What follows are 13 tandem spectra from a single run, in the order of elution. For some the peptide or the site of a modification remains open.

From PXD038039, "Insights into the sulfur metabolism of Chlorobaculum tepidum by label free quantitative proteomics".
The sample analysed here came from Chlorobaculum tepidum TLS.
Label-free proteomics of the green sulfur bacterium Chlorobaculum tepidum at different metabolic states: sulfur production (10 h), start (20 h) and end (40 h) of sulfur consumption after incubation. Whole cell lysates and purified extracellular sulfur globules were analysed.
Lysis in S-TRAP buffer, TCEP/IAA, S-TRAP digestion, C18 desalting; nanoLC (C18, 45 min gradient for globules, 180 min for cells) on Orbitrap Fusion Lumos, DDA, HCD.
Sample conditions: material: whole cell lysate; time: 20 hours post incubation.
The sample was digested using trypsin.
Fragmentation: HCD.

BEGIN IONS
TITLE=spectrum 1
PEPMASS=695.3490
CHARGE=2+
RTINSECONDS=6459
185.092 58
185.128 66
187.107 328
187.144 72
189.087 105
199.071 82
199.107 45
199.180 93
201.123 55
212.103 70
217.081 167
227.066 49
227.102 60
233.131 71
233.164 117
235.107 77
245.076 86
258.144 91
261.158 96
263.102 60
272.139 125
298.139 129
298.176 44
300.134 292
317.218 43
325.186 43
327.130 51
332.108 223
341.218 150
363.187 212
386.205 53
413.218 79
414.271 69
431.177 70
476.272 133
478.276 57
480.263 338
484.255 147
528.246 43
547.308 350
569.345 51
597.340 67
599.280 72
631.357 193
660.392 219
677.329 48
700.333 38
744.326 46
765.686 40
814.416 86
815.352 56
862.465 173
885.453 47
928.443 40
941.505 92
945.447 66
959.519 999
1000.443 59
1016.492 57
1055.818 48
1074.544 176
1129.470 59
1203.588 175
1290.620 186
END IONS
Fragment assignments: y3 363.187 | y4 476.272 | y5 547.308 | y6 660.392 | y7 862.465 | y8 959.519 | y8++ 480.263 | y9 1074.544 | y10 1203.588 | y11 1290.620 | b2 187.107 | b4 431.177 | y2-H2O 258.144 | y8-H2O 941.505 | b3-H2O 298.139 | internal IA 185.128 | internal SE-CO 189.087 | internal SE-H2O 199.071 | internal LS 201.123 | internal SE 217.081 | internal ED-H2O 227.066 | internal ED 245.076 | internal PW[Oxidation]-CO 272.139 | internal PW[Oxidation] 300.134 | internal SED 332.108 | internal PW[Oxidation]I 413.218 | internal PW[Oxidation]IA 484.255 | internal DPW[Oxidation]I 528.246 | internal PW[Oxidation]IAL 597.340
Peptide: VSEDPW[Oxidation]IALSEK
Assignment confidence: 75%

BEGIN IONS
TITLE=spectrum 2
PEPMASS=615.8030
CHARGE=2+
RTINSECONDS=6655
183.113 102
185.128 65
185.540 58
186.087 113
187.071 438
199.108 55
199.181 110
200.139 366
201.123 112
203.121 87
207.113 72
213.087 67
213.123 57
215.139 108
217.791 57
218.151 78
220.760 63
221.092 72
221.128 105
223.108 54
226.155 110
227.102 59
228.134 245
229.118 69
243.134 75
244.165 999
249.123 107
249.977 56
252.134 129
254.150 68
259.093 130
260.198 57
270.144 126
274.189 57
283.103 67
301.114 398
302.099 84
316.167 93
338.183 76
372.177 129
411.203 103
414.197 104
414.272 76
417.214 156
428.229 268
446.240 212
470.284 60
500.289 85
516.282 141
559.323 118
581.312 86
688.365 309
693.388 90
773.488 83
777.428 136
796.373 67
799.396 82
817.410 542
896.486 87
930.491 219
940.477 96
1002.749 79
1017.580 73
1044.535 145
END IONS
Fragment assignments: y2 244.165 | y3 446.240 | y4 559.323 | y5 688.365 | y6 817.410 | y7 930.491 | y8 1044.535 | b2 187.071 | b3 301.114 | b4 414.197 | y2-H2O 226.155 | y3-H2O 428.229 | y6-H2O 799.396 | b3-H2O 283.103 | internal AN 186.087 | internal NL-CO 200.139 | internal LE-CO 215.139 | internal NL 228.134 | internal LE 243.134 | internal EE 259.093 | internal LW[Oxidation] 316.167 | internal LEE 372.177
Peptide: DANLEELW[Oxidation]PK
Assignment confidence: 75%

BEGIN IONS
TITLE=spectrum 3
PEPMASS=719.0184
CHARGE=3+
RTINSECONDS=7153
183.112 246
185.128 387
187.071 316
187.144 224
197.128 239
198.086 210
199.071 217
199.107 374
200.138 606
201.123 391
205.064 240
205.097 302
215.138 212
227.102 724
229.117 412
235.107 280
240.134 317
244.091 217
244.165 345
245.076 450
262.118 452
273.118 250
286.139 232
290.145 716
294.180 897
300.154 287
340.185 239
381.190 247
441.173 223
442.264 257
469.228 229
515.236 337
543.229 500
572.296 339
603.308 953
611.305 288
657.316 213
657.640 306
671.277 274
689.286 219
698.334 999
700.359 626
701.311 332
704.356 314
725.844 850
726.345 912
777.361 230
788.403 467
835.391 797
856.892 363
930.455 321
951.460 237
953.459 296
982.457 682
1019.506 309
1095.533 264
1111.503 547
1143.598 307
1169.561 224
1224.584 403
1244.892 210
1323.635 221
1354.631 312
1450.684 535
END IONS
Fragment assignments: y2 294.180 | y5 611.305 | y6 698.334 | y7 835.391 | y8 982.457 | y9 1111.503 | y10 1224.584 | y12 1450.684 | y12++ 725.844 | y14++ 856.892 | b2 185.128 | b4 442.264 | b6 704.356 | b8 930.455 | internal PEI 340.185 | internal PEIE 469.228 | y12++ 13C 726.345
Peptide: IAKEDFPEIEFHSTSEFK as its M+1 isotope
Assignment confidence: 99%
Mods: none; Cleavages seen: 10 of 17; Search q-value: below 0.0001; Order not fixed by the main ion series: I1-A2, K3-E4, D5-F6, P7-E8, T14-E16, F17-K18

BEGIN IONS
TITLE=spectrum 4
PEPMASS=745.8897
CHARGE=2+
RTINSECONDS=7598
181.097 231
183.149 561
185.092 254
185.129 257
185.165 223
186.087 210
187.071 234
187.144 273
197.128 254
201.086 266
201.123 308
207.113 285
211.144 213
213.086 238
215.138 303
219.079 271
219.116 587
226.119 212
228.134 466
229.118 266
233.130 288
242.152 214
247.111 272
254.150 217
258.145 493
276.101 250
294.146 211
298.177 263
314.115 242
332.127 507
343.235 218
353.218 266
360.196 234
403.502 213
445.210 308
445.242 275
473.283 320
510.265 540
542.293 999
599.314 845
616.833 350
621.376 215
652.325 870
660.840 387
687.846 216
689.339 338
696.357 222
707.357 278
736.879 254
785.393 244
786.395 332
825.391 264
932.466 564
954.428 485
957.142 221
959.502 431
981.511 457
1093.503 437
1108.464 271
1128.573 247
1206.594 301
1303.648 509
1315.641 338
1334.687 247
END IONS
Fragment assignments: y5 445.242 | y6 542.293 | y7 599.314 | y8 785.393 | y9 932.466 | b2 211.144 | b3 298.177 | b4 445.210 | a2 183.149 | internal PSM[Oxidation]-H2O 314.115 | internal PSM[Oxidation] 332.127 | y8 13C 786.395
Peptide: IPSM[Oxidation]IFWGPPGSGK as its M+1 isotope
Assignment confidence: 90%
Mods: oxidation on M4; Cleavages seen: 8 of 13; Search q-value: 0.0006; Order not fixed by the main ion series: I1-P2, P10-K14

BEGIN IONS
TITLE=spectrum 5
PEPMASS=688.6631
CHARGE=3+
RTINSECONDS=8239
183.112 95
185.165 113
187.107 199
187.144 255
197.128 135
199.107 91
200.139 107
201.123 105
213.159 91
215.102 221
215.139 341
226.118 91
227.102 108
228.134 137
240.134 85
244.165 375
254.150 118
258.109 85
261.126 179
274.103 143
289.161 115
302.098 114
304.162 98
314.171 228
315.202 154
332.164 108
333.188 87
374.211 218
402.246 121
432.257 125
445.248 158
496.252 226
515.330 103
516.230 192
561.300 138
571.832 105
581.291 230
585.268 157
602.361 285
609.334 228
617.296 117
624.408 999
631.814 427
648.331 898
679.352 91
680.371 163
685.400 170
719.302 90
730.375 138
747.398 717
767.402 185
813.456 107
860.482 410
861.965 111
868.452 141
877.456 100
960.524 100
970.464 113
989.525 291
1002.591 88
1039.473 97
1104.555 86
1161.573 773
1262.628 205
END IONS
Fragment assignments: y2 289.161 | y3 402.246 | y4 515.330 | y5 602.361 | y7 877.456 | b2 228.134 | b8 1039.473 | y6-CH4SO 685.400 | y7-CH4SO 813.456 | y8-CH4SO 960.524 | a2 200.139
Peptide: QVKDFEYEFQM[Oxidation]SLLNR as its M+1 isotope
Assignment confidence: 40%
Runners-up: QVKDFEYEFQ[Deamidated]M[Oxidation]SLLNR (15%); Q[Deamidated]VKDFEYEFQM[Oxidation]SLLNR (10%)

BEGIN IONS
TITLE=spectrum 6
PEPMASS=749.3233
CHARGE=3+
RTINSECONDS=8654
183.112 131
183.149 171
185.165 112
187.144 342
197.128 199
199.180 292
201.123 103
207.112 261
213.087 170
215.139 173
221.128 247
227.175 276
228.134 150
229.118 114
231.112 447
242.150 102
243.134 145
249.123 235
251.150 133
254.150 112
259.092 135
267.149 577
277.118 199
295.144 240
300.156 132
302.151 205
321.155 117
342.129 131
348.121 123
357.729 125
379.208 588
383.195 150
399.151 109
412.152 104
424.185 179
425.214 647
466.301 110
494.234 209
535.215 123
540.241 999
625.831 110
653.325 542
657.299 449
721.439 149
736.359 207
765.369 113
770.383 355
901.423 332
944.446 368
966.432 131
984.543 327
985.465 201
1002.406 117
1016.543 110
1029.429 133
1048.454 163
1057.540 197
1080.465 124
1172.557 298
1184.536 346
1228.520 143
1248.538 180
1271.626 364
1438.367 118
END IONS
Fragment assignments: y3 425.214 | y4 540.241 | y5 653.325 | y8 1029.429 | b2 295.144 | b3 424.185 | y2-NH3 321.155 | y6-CH4SO 736.359 | y9-CH4SO 1080.465 | b4-H2O 535.215 | a2 267.149 | internal GLE 300.156
Peptide: FFEETGLEFDDNM[Oxidation]IDSYR as its M+2 isotope
Assignment confidence: 90%
Mods: oxidation on M13; Cleavages seen: 6 of 17; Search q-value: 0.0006; Order not fixed by the main ion series: E4-D10, D11-M13, S16-R18

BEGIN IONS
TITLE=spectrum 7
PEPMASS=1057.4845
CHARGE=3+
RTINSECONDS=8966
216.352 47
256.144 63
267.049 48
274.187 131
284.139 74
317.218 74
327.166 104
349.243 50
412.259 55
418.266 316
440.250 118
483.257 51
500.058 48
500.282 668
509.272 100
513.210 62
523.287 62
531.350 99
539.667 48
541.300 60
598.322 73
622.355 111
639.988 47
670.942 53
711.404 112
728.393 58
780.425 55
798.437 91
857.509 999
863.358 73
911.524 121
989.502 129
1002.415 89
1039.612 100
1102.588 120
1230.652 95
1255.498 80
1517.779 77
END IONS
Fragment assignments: y2 274.187 | y4 500.282 | y6 728.393 | y8 989.502 | y9 1102.588 | y10 1230.652 | b7 863.358 | b11 1255.498 | y4-NH3 483.257 | internal PWND 513.210
Peptide: YIYHGNDGTSM[Oxidation]PWNDTAQLNFLDPEVR as its M+1 isotope
Assignment confidence: 85%
Mods: oxidation on M11; Cleavages seen: 8 of 26; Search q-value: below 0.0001; Order not fixed by the main ion series: Y1-D7, G8-M11, P12-A17, N20-F21, L22-D23, P24-E25, V26-R27

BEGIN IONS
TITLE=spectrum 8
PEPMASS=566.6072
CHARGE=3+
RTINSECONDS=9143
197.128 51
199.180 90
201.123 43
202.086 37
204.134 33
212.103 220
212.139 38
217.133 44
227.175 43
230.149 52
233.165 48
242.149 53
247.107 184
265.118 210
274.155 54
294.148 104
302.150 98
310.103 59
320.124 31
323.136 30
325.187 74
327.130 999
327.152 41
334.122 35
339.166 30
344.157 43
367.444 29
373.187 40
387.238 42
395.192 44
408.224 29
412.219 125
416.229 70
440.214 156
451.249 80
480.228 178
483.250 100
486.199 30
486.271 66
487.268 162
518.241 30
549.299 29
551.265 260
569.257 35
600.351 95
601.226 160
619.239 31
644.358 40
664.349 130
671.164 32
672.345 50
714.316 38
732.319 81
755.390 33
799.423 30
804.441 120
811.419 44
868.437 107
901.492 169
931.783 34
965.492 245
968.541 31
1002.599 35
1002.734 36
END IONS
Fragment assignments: y2 294.148 | y3 480.228 | y4 551.265 | y5 664.349 | y6 811.419 | y7 868.437 | y8 965.492 | y8++ 483.250 | b5 619.239 | b6 732.319 | y2-CH4SO 230.149 | y3-CH4SO 416.229 | y4-CH4SO 487.268 | y5-CH4SO 600.351 | y7-CH4SO 804.441 | y8-CH4SO 901.492 | y8-CH4SO++ 451.249 | b4-H2O 486.199 | b5-H2O 601.226 | b6-H2O 714.316 | a2 265.118 | internal PGF 302.150 | internal PND 327.130 | internal PNDI 440.214 | internal PGFLA 486.271 | internal LAWM[Oxidation] 518.241
Peptide: EYPNDIPGFLAWM[Oxidation]K as its M+1 isotope
Assignment confidence: 98%
Mods: oxidation on M13; Cleavages seen: 8 of 13; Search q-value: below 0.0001; Order not fixed by the main ion series: E1-D5, M13-K14

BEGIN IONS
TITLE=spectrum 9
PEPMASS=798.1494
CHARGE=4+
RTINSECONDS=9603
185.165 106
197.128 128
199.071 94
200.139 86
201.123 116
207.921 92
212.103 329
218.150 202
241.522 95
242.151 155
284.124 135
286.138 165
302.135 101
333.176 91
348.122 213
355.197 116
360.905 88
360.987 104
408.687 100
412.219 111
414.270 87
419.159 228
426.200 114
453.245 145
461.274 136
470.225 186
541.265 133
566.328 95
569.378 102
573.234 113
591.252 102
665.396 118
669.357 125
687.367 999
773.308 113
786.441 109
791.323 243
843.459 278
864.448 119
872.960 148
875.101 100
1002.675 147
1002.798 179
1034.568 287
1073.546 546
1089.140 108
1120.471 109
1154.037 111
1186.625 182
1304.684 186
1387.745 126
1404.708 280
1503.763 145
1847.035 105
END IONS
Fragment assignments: y2 218.150 | y3 333.176 | y4 461.274 | y6 687.367 | y7 786.441 | y8 843.459 | y10 1073.546 | y11 1186.625 | y13 1404.708 | y14 1503.763 | y16++ 872.960 | b3 302.135 | b6 591.252 | b8 791.323 | b11 1120.471 | y2-H2O 200.139 | y2-NH3 201.123 | y6-H2O 669.357 | y16-NH3++ 864.448 | b3-H2O 284.124 | b5-H2O 426.200 | b6-H2O 573.234 | b8-H2O 773.308 | internal VP 197.128 | internal PN 212.103 | internal IQ 242.151 | internal EGV 286.138 | internal AM[Oxidation]E 348.122 | internal PEK 355.197 | internal SPNI 412.219 | internal EAAM[Oxidation] 419.159 | internal PNIQ 453.245 | internal PEKD 470.225 | internal PEKDA 541.265 | internal PNIQL 566.328 | internal PNIQLV 665.396
Peptide: ATEAAM[Oxidation]EALESPNIQLVSMITEGVPEKDAK as its M+1 isotope
Assignment confidence: 98%
Mods: oxidation on M6; Cleavages seen: 15 of 29; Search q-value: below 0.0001; Order not fixed by the main ion series: A1-E3, A4-M6, E7-A8, L9-S11, P12-I14, Q15-L16, S18-M19, T21-E22, P25-E26, A29-K30

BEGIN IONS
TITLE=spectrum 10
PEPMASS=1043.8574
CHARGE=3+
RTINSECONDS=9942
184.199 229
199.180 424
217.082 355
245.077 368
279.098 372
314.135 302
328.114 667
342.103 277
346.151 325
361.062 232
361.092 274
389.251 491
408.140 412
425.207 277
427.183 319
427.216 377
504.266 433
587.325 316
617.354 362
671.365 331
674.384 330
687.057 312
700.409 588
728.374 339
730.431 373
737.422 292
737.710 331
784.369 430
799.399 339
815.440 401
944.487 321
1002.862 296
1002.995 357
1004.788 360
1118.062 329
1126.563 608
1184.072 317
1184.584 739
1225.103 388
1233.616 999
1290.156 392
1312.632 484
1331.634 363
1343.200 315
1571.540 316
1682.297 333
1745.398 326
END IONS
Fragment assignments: y3 389.251 | y5 617.354 | y6 674.384 | y19++ 1126.563 | y20++ 1184.072 | y21++ 1233.616 | y22++ 1290.156 | y19-NH3++ 1118.062 | y21-NH3++ 1225.103
Peptide: AVTDYIVDEIKEEGERPMHIEGLDTLR as its M+1 isotope
Assignment confidence: 90%
Mods: none; Cleavages seen: 7 of 26; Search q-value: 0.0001; Order not fixed by the main ion series: A1-Y5, E9-E21, L23-D24, T25-R27

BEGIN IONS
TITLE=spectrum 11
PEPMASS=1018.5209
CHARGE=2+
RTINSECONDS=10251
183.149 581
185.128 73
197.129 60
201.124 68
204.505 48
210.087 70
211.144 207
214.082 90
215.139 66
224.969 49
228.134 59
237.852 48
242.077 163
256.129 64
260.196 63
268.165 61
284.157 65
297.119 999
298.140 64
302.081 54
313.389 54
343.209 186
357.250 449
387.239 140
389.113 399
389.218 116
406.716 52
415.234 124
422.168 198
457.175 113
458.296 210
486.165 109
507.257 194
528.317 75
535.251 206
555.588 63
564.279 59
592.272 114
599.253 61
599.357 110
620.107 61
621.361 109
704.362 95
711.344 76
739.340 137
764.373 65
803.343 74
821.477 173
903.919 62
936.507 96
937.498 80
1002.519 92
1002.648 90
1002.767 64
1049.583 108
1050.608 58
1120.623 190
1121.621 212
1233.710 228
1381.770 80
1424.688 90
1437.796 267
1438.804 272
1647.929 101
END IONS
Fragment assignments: y2 260.196 | y3 357.250 | y4 458.296 | y5 621.361 | y7 821.477 | y8 936.507 | y9 1049.583 | y10 1120.623 | y11 1233.710 | y13 1437.796 | y15 1647.929 | b3 242.077 | b4 389.113 | b5 486.165 | b6 599.253 | b8 803.343 | b5-CH4SO 422.168 | b6-CH4SO 535.251 | b7-CH4SO 592.272 | b8-CH4SO 739.340 | a3 214.082 | internal PIG 268.165 | internal D[Dehydrated]GM[Oxidation] 302.081 | internal GFIA 389.218 | internal PIGF 415.234 | internal PIGFI 528.317 | internal PIGFIA 599.357 | y10 13C 1121.621 | y13 13C 1438.804
Peptide: SD[Dehydrated]GM[Oxidation]PIGFIAIDSIYTPIK
Assignment confidence: 55%
Runners-up: S[Dehydrated]DGM[Oxidation]PIGFIAIDSIYTPIK (30%)

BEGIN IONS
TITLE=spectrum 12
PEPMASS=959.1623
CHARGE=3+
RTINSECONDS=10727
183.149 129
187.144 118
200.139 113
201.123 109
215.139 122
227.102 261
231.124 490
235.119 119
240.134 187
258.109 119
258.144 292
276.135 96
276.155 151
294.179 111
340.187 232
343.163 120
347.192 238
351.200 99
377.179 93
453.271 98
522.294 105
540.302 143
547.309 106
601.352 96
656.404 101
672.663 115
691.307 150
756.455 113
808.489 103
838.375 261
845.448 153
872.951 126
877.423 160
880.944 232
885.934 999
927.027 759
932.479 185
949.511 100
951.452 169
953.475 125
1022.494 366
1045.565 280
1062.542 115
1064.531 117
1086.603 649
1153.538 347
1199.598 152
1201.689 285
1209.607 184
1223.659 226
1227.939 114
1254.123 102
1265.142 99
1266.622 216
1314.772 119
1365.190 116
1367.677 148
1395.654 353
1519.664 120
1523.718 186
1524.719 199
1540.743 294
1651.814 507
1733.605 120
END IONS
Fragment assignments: y2 276.155 | y3 347.192 | y5 547.309 | y10 1086.603 | y11 1223.659 | b5 691.307 | b6 838.375 | b7 951.452 | b8 1022.494 | b9 1153.538 | b10 1266.622 | b11 1395.654 | b12 1523.718 | b13 1651.814 | b17++ 1064.531 | y2-H2O 258.144 | b14-H2O++ 885.934 | b20-NH3++ 1199.598 | internal LS 201.123 | internal PE 227.102 | internal HP 235.119 | internal EQ 258.109 | internal PEI 340.187 | internal PEIL 453.271 | internal PEILS 540.302 | b12 13C 1524.719
Peptide: RFEEEFLAMLEQKHPEILSSIAEK as its M+1 isotope
Assignment confidence: 99%
Mods: none; Cleavages seen: 14 of 23; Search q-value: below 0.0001; Order not fixed by the main ion series: R1-E5, P15-I17, L18-S19, S20-I21, E23-K24

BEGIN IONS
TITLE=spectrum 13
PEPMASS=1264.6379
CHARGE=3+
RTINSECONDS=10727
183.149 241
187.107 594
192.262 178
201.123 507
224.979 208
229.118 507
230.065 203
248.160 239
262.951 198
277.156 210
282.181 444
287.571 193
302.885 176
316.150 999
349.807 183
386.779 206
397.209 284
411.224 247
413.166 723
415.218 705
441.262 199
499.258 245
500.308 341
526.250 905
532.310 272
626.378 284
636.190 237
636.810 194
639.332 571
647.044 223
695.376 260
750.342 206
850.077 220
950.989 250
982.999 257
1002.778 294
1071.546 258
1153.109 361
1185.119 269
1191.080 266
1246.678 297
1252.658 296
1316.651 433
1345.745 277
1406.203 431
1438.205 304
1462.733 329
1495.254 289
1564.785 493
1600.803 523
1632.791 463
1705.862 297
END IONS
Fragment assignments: y2 248.160 | y5 532.310 | y6 695.376 | y11 1316.651 | y19++ 1071.546 | y21++ 1185.119 | y25++ 1438.205 | b2 187.107 | b4 415.218 | y11-CH4SO 1252.658 | y21-CH4SO++ 1153.109 | y25-CH4SO++ 1406.203 | b3-H2O 282.181 | b4-H2O 397.209 | b15-NH3 1632.791 | internal SLD 316.150
Peptide: VSLDIAGFINNYDNLIESRPTAAPLTYM[Oxidation]YGNITK as its M+1 isotope
Assignment confidence: 65%
Runners-up: VSLDIAGFIN[Deamidated]NYDNLIESRPTAAPLTYM[Oxidation]YGNITK (10%); VSLDIAGFINN[Deamidated]YDNLIESRPTAAPLTYM[Oxidation]YGNITK (10%)